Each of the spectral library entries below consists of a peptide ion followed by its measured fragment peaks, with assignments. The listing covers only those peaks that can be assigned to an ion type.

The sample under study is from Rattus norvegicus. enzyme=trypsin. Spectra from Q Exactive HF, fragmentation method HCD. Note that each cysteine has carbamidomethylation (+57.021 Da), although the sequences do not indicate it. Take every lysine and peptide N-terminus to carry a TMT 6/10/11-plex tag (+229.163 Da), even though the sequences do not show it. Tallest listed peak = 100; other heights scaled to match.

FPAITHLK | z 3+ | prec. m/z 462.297
mz[110.072]=100 (imm H)
mz[120.081]=12 (imm F)
mz[230.171]=30 (intact tag)
mz[313.713]=11 (y3++)
mz[364.238]=5 (y4++)
mz[376.276]=56 (y1)
mz[377.235]=13 (b1)
mz[448.771]=3 (b6++)
mz[489.360]=55 (y2)
mz[504.826]=3 (y7++)
mz[545.330]=22 (b3)
mz[626.422]=10 (y3)
mz[658.416]=13 (b4)
mz[727.474]=4 (y4)
mz[741.453]=6 (b5-H2O)
mz[759.461]=14 (b5)
Match confidence: 99%

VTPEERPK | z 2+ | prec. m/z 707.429
mz[230.171]=86 (intact tag)
mz[301.246]=24 (a1)
mz[329.239]=86 (b1)
mz[376.278]=10 (y1)
mz[430.289]=51 (b2)
mz[473.330]=30 (y2)
mz[656.381]=41 (b4)
mz[698.417]=22 (p-H2O++)
mz[698.920]=100 (p-NH3++)
mz[758.472]=47 (y4)
mz[785.428]=19 (b5)
mz[967.549]=9 (y6-NH3)
mz[984.573]=48 (y6)
mz[1085.617]=64 (y7)
Match confidence: 98%